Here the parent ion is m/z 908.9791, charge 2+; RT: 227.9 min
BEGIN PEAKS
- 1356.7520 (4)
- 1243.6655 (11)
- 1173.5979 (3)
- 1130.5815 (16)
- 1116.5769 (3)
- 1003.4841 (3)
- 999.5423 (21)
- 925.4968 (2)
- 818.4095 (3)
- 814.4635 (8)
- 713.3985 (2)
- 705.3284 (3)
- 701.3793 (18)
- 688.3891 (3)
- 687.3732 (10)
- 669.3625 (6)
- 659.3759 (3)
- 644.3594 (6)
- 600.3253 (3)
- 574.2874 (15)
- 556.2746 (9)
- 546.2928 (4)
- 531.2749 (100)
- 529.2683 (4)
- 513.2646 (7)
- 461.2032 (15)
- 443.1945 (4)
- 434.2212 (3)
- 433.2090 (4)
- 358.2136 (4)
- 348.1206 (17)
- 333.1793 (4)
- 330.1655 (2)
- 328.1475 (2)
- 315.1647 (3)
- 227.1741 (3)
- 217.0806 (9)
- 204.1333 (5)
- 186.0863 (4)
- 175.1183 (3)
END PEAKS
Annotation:
204.13,y1+ +K[+57.0215]
333.18,y2+ +E
434.22,y3+ +T
531.27,y4+ +P
644.36,y5+ +I
701.38,y6+ +G
814.46,y7+ +L
999.54,y9+ +GQ
1130.58,y10+ +M
1243.67,y11+ +L
1356.75,y12+ +L
217.08,b2+ +SE
348.12,b3+ +M
461.20,b4+ +L
574.29,b5+ +L
687.37,b6+ +L
818.41,b7+ +M
1003.48,b9+ +GQ
1116.58,b10+ +L
1173.60,b11+ +G
315.16,y2-H2O+
513.26,y4-H2O+
925.50,y8-NH3+
443.19,b4-H2O+
556.27,b5-H2O+
669.36,b6-H2O+
433.21,a4+
546.29,a5+
659.38,a6+
186.09,internal GQ
227.17,internal LL
328.15,internal PTE
358.21,internal MLL
Assignment: SEMLLLMGQLGIPTEK[+57.0215] - 70%; or SEMLLLMGQLGIPTE[+57.0215]K - 5%
Observed mass: 1815.944 Da

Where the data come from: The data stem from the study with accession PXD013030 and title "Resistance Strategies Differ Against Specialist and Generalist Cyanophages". Conditions of this sample: organism: Synechococcus; treatment: cyanophage infection. The protein sample was treated with trypsin for digestion. The mass spectrometer used was Q Exactive, with HCD as the fragmentation method.